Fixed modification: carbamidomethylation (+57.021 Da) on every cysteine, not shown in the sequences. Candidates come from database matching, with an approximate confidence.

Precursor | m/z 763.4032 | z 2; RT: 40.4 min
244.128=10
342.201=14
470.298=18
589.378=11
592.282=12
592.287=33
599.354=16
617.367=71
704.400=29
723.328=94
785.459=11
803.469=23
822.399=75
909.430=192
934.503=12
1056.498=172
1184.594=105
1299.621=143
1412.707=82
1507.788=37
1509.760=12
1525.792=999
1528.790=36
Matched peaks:
592.29  y5
723.33  y6 +M
822.40  y7 +V
909.43  y8 +S
1056.50  y9 +F
1184.59  y10 +K
1299.62  y11 +D
1412.71  y12 +L
342.20  b3 +ILD
470.30  b4 +K
617.37  b5 +F
704.40  b6 +S
803.47  b7 +V
934.50  b8 +M
599.35  b5-H2O
785.46  b7-H2O
1525.79  precursor
244.13  DK internal
Candidate: ILDKFSVMSQAMR
P(correct): 99%
Mods: none | Elemental formula: C66H112N18O19S2 | Bond coverage: 8 of 12 | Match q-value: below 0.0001 | Precursor neutral mass: 1524.792 Da | Residues whose order the peaks leave open: S9-R13

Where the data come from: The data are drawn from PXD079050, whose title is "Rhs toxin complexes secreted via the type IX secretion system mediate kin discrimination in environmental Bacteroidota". Derived from Chryseobacterium nematophagum. Sample details: material: culture supernatant (secreted proteins); genotype: wild type; time: overnight culture; extract: TCA precipitation. enzyme=trypsin. Acquisition was done on timsTOF HT.